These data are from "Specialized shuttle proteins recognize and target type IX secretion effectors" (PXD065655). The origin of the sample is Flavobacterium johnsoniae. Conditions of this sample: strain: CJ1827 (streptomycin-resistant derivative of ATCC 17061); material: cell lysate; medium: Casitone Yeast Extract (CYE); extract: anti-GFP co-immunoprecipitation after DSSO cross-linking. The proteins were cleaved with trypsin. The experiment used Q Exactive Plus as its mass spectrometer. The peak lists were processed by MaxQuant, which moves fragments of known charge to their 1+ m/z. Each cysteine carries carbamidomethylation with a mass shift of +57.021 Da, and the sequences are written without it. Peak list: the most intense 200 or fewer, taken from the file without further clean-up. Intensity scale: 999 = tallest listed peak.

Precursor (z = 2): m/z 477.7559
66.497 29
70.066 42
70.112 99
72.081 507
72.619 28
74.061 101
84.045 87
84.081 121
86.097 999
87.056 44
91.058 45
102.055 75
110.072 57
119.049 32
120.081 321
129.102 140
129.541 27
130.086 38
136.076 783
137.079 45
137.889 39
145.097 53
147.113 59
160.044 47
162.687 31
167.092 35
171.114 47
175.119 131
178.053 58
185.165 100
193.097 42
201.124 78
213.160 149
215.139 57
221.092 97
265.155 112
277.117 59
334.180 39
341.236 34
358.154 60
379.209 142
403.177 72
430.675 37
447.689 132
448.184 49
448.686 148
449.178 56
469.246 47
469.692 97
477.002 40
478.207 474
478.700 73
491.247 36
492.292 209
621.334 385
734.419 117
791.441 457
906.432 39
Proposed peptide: YGIELGFR
Reliability: near certain
PTMs: none
Theoretical neutral mass: 953.4971 Da
Precursor mass error: +0.2 ppm
Protein match: Lipoyl synthase (lipA, A5FNF9)
Location: 262-269
Taxon: Flavobacterium johnsoniae
Residues the ladder does not order: G6-F7
Peak identities: 84.05 -> imm E-H2O, 86.10 -> imm L/I, 102.06 -> imm E, 120.08 -> imm F, 136.08 -> imm Y, 137.08 -> imm Y isotope, 171.11 -> internal GI, 175.12 -> y1+, 193.10 -> a2+, 221.09 -> b2+, 334.18 -> b3+, 379.21 -> y3+, 469.25 -> precursor-NH3++, 492.29 -> y4+, 621.33 -> y5+, 734.42 -> y6+, 791.44 -> y7+